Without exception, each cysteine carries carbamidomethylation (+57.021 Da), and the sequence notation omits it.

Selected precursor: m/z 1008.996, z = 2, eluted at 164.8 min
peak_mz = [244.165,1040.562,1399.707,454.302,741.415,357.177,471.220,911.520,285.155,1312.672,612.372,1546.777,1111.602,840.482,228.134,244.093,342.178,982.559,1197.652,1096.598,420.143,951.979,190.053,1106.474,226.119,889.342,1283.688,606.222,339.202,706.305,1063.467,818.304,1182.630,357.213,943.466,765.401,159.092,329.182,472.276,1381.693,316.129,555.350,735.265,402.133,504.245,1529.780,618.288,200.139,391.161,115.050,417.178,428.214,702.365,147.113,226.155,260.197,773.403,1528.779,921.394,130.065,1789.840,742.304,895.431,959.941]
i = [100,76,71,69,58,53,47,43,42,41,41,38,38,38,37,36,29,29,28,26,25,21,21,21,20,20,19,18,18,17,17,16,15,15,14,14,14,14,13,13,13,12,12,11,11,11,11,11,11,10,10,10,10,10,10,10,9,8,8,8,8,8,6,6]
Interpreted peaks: {"y1": 147.113, "y2": 244.165, "y4": 454.302, "y5": 555.350, "y6": 612.372, "y7": 741.415, "y8": 840.482, "y9": 911.520, "y10": 982.559, "y11": 1096.598, "y12": 1197.652, "y13": 1312.672, "y14": 1399.707, "y15": 1546.777, "y18^2+": 895.431, "y19^2+": 951.979, "b1": 115.050, "b2": 228.134, "b3": 285.155, "b4": 342.178, "b5": 471.220, "b6": 618.288, "b9": 921.394, "b11": 1106.474, "y2-18": 226.155, "y14-18": 1381.693, "y19-17^2+": 943.466, "a2": 200.139, "internal GGE": 244.093, "internal IGGE": 357.177, "internal GGEF": 391.161}
Proposed peptide: (+43.01)-AIGGEFSDTNAAVEGTPLPK
Posterior probability: 0.99
Modified residues: carbamylation on the N-terminus | Matched intensity: 65% | Cleavages seen: 18 of 19 | Protein match: Transforming acidic coiled-coil-containing protein 1 (TACC1, O75410) | Position in protein: 242-261 | Taxon: Homo sapiens | Neutral mass: 2015.977 Da

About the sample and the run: Sample source (organism): Homo sapiens. Experimental condition: material: cells; strain: 143B.TK- and its rho0 derivative (mixed); method: SILAC labelling, Q Exactive; silac mix: rho0 cells versus parental 143B.TK- cells. Proteins were subjected to digestion with trypsin. The spectra were recorded with HCD fragmentation.